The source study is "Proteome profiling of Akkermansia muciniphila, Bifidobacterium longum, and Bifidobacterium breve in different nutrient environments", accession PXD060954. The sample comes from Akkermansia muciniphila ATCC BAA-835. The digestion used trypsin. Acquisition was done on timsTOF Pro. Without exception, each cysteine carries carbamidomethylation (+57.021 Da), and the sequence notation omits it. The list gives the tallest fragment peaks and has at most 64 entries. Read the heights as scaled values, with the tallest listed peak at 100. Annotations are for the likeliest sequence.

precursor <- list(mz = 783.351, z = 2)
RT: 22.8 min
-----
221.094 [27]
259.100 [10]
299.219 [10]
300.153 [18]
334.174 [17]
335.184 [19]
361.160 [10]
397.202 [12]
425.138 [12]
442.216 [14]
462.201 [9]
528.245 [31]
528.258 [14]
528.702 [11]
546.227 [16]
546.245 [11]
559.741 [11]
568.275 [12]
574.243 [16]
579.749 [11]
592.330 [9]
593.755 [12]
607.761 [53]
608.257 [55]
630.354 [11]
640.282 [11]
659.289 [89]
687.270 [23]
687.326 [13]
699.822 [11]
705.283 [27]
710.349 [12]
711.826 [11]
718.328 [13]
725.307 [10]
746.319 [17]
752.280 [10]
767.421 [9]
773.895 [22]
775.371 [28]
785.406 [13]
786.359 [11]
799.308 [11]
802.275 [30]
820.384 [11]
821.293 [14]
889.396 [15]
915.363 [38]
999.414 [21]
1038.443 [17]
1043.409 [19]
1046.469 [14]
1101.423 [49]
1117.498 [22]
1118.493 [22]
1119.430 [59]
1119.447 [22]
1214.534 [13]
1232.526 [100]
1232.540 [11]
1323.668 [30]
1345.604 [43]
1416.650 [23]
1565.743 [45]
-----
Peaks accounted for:
221.09 y2
334.17 y3
820.38 y8
1038.44 y10
300.15 b3
397.20 b4
528.25 b5
659.29 b6
746.32 b7
1119.45 b11
1232.53 b12
1345.60 b13
1416.65 b14
889.40 y9-H2O
1101.42 b11-H2O
1214.53 b12-H2O
Likeliest peptide: AVEPMMSDNGSILAM
Match probability: 99%
PTMs: none
Calculated mass: 1564.6935 Da
Matched intensity: 36%
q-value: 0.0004
Protein match: Enoyl-[acyl-carrier-protein] reductase [NADH] (Amuc_1642, B2UM18)
Position in protein: 133-147
Species: Akkermansia muciniphila
Neutral mass: 1564.687 Da
Peptide ends: one end was not made by the enzyme